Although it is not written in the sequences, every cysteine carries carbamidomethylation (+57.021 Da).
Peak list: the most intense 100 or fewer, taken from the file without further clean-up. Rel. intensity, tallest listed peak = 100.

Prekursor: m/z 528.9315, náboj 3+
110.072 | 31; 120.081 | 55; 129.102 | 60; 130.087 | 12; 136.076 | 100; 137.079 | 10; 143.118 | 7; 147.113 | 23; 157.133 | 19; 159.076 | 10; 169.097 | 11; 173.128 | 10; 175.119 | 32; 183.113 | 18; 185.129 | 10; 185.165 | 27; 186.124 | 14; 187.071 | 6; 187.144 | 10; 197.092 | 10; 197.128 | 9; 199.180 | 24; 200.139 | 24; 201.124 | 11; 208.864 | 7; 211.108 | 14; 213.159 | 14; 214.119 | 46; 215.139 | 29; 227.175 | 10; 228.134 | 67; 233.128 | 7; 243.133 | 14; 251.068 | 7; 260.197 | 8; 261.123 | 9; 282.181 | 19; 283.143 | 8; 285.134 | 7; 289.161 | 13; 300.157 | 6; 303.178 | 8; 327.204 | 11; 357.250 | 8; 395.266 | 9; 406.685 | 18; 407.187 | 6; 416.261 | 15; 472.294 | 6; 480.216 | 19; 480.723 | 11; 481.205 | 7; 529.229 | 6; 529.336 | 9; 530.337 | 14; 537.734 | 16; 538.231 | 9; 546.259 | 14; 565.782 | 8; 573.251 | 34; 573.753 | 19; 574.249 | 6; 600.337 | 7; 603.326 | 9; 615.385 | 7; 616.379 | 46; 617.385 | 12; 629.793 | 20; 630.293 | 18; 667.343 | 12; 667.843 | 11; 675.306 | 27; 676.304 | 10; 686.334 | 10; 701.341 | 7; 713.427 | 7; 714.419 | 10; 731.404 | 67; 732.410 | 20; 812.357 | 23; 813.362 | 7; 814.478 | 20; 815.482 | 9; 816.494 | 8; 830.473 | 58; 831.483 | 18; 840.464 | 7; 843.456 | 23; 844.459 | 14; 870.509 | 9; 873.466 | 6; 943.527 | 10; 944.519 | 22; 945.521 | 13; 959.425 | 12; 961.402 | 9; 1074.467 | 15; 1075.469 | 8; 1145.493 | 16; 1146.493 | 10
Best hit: VNLLADFQEHENR
Chance of being right: 99%
Precursor mass error: +2.2 ppm
Matched intensity: 29%
Cleavages seen: 8 of 12
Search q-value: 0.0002
Neutral mass: 1583.773 Da
Assigned peaks: 175.119: y1+, 289.161: y2+, 812.357: y6+, 406.685: y6++, 959.425: y7+, 480.216: y7++, 1074.467: y8+, 537.734: y8++, 1145.493: y9+, 573.251: y9++, 629.793: y10++, 686.334: y11++, 214.119: b2+, 327.204: b3+, 197.092: b2-NH3+, 186.124: a2+, 300.157: int(LAD), 110.072: Imm-H, 120.081: Imm-F, 407.187: y6++ isotope, 480.723: y7++ isotope, 538.231: y8++ isotope, 573.753: y9++ isotope, 574.249: y9++ 2nd isotope, 630.293: y10++ isotope, 813.362: y6+ isotope, 1075.469: y8+ isotope, 1146.493: y9+ isotope

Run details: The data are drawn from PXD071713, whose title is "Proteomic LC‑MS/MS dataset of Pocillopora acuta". Sample: Pocillopora acuta. Recorded for this sample: material: whole larvae (pool of 10); time: stage 4 settler. For digestion, trypsin was used. These are HCD spectra acquired on Q Exactive HF.